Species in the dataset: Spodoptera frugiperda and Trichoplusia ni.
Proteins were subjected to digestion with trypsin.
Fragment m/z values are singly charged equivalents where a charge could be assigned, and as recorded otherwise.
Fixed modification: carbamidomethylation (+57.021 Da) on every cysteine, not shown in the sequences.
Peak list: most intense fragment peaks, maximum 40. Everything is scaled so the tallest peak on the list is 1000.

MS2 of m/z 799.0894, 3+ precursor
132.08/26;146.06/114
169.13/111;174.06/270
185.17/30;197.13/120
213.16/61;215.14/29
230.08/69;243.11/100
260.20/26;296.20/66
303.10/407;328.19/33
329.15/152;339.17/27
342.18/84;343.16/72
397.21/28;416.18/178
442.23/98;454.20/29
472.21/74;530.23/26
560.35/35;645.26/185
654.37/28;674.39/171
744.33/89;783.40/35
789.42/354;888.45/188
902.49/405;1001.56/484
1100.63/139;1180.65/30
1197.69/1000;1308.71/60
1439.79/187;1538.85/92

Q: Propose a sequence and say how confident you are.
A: [Acetyl]-MELNDVIVNQPVVIDNGSGVIK
Confidence: 99%

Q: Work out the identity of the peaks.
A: 1197.69 (y12), 1001.56 (y10), 303.10 (b2), 902.49 (y9), 789.42 (y8), 174.06 (b1), 1439.79 (y14), 645.26 (b5), 416.18 (b3), 674.39 (y7), 329.15 (internal NDV), 1100.63 (y11), 197.13 (internal PV), 146.06 (a1), 169.13 (internal PV-CO), 243.11 (internal NQ), 442.23 (internal LNDV), 1538.85 (y15), 744.33 (b6), 342.18 (internal VNQ), 472.21 (internal ELND), 343.16 (internal LND), 230.08 (internal ND), 296.20 (internal PVV), 213.16 (internal VI), 1308.71 (y13-NH3), 560.35 (y6), 328.19 (internal DVI), 1180.65 (y12-NH3), 185.17 (internal VI-CO), 654.37 (y13-H2O^2+), 260.20 (y2), 530.23 (b4)

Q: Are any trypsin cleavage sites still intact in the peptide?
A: Zero.

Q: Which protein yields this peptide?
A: Beta-centractin (LOC118278720, A0A9R0F3Y1, Spodoptera frugiperda), residues 1 to 22 (shared; other genes: 2).

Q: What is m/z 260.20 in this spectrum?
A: The identity of the m/z 260.20 peak is y2: the last 2 residues (IK), charge 1+.